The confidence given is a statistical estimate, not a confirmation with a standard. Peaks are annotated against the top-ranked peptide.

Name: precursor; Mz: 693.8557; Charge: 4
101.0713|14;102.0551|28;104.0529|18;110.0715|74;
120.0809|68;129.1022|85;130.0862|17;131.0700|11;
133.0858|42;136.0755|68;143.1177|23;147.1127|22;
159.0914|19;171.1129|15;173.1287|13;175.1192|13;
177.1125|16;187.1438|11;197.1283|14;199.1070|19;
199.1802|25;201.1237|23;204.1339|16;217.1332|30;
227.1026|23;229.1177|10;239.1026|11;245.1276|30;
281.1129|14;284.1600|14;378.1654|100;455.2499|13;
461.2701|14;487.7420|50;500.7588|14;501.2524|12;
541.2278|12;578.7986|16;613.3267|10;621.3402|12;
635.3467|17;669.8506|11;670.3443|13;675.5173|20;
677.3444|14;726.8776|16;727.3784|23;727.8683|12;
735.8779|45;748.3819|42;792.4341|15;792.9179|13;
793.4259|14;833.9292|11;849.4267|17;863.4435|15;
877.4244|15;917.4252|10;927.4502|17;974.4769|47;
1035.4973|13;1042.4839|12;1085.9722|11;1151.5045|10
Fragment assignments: 147.11 (y1 +K) | 204.13 (y2 +G) | 461.27 (y4 +KE) | 677.34 (y6 +TD) | 748.38 (y7 +A) | 877.42 (y8 +E) | 974.48 (y9 +P) | 487.74 (y9++) | 245.13 (b4++) | 863.44 (b7 +FNL) | 500.76 (b8++ +H) | 578.80 (b10++ +VG) | 635.35 (b11++ +I) | 735.88 (b13++ +SN) | 129.10 (y1-H2O) | 130.09 (y1-NH3) | 669.85 (b12-H2O++) | 670.34 (b12-NH3++) | 726.88 (b13-H2O++) | 143.12 (int. GI-CO) | 171.11 (int. GI) | 173.13 (int. IS-CO) | 199.11 (int. PE-CO) | 201.12 (int. IS) | 227.10 (int. PE) | 102.06 (imm. E) | 104.05 (imm. M) | 110.07 (imm. H) | 120.08 (imm. F) | 727.38 (b13-H2O++ iso1)
Potential peptides:
1. KNM[+15.9949]VFNLHVGISNLTNPEATDKEGK (prob. 99%)
PTMs: oxidation on M3
Theoretical neutral mass: 2771.3912 Da
Error: +0.9 ppm
Share of listed intensity explained: 56%
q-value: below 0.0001
From protein: FACT complex subunit spt16 (dre4, Q8IRG6)
Organism: Drosophila melanogaster
Order not fixed by the main ion series: K1-V4, F5-L7, V9-G10, S12-N13, L14-N16, T20-D21, K22-E23

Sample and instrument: Sample: Drosophila melanogaster. The digest was prepared with trypsin. Acquired on Q Exactive with HCD.